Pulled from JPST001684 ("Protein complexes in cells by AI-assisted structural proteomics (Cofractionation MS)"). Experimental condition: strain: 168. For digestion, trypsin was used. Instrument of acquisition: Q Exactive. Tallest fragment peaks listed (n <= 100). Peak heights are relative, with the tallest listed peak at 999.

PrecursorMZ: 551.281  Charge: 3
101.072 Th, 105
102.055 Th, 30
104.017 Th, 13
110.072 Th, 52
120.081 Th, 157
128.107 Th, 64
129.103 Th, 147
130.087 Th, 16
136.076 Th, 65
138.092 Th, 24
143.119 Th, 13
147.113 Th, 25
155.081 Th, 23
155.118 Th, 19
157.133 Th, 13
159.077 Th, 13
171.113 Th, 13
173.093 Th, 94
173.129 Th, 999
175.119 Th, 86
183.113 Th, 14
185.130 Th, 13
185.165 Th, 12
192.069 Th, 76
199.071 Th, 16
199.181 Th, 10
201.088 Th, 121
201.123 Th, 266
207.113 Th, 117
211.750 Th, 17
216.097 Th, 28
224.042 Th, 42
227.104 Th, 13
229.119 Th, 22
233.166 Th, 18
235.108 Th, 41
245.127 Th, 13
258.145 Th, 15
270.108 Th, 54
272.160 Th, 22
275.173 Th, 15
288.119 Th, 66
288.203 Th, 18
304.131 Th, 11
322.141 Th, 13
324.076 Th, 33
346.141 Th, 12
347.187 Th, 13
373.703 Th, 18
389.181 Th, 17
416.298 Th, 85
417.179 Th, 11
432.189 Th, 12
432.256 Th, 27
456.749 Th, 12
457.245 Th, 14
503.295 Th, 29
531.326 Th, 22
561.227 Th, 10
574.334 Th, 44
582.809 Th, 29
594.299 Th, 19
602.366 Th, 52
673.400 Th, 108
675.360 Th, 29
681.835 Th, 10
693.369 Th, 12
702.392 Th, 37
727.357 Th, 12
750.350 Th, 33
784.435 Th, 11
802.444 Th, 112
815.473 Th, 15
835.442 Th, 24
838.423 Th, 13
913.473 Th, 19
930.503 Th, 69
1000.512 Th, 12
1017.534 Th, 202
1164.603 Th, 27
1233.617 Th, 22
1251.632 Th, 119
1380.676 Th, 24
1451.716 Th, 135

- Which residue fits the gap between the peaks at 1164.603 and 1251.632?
  Here the gap is 87.029, a match for serine (S) with its residue mass of 87.032.

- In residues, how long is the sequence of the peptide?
  It has 15 residues.

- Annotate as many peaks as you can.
  175.119 is y1 | 288.203 is y2 | 416.298 is y3 | 531.326 is y4 | 602.366 is y5 | 673.400 is y6 | 802.444 is y7 | 930.503 is y8 | 1017.534 is y9 | 1164.603 is y10 | 582.809 is y10²⁺ | 1251.632 is y11 | 1380.676 is y12 | 1451.716 is y13 | 201.123 is b2 | 272.160 is b3 | 784.435 is y7-H2O | 913.473 is y8-NH3 | 456.749 is y8-H2O²⁺ | 457.245 is y8-NH3²⁺ | 1000.512 is y9-NH3 | 1233.617 is y11-H2O | 681.835 is y12-H2O²⁺ | 183.113 is b2-H2O | 173.129 is a2 | 143.119 is internal VA-CO | 171.113 is internal VA | 173.093 is internal AE-CO | 201.088 is internal AE | 207.113 is internal SF-CO | 216.097 is internal SQ | 235.108 is internal SF | 270.108 is internal AES-H2O | 288.119 is internal AES | 304.131 is internal SFS-H2O | 322.141 is internal SFS | 101.072 is imm(Q) | 102.055 is imm(E) | 120.081 is imm(F)

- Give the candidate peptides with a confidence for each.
  TVAESFSQEAADKLR (99%)

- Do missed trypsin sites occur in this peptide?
  1, located after K13.

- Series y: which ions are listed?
  y1, y2, y3, y4, y5, y6, y7, y8, y9, y10, y11, y12 and y13.